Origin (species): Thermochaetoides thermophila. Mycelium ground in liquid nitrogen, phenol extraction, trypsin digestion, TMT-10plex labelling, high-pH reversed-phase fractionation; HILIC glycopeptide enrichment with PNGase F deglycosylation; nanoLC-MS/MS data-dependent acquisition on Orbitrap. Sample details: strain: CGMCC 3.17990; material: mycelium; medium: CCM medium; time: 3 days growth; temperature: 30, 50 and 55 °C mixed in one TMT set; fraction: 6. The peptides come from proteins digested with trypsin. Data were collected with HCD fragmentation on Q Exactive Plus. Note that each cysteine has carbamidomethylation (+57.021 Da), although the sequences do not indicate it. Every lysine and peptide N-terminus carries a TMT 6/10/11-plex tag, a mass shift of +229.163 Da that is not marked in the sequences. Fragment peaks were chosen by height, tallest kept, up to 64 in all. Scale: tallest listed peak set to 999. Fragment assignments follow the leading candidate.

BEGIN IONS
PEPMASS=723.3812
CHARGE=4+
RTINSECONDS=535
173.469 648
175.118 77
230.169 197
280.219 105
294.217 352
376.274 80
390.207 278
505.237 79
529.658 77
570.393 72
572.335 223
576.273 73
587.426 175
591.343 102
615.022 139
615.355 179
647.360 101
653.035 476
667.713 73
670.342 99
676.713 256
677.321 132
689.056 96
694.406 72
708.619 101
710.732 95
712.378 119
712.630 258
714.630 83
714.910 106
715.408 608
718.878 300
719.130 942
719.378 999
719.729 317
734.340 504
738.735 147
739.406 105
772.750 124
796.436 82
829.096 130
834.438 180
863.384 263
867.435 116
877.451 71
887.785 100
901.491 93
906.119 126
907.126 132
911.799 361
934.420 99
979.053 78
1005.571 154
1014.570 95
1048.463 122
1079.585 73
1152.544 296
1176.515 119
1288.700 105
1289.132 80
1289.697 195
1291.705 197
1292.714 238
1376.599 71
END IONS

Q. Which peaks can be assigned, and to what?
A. 175.118 y1 | 390.207 y3 | 505.237 y4 | 576.273 y5 | 677.321 y6 | 734.340 y7 | 863.384 y8 | 934.420 y9 | 1048.463 y10 | 1176.515 y12 | 1376.599 y14 | 867.435 y15^2+ | 1152.544 y20^2+ | 587.426 b1 | 294.217 b1^2+ | 572.335 b9^3+ | 591.343 b10^3+ | 615.022 b11^3+ | 979.053 b12^2+ | 653.035 b12^3+ | 1014.570 b13^2+ | 676.713 b13^3+ | 719.729 b14^3+ | 738.735 b15^3+ | 834.438 b18^3+ | 1005.571 b13-H2O^2+ | 718.878 precursor-H2O^4+ | 719.130 precursor-NH3^4+ | 230.169 cleaved tag | 615.355 b11^3+ 13C | 719.378 precursor-NH3^4+ 13C

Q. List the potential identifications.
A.
1. KPETNEKAEGANAEGTADNTR (99%)

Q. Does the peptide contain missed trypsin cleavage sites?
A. 1: after K7.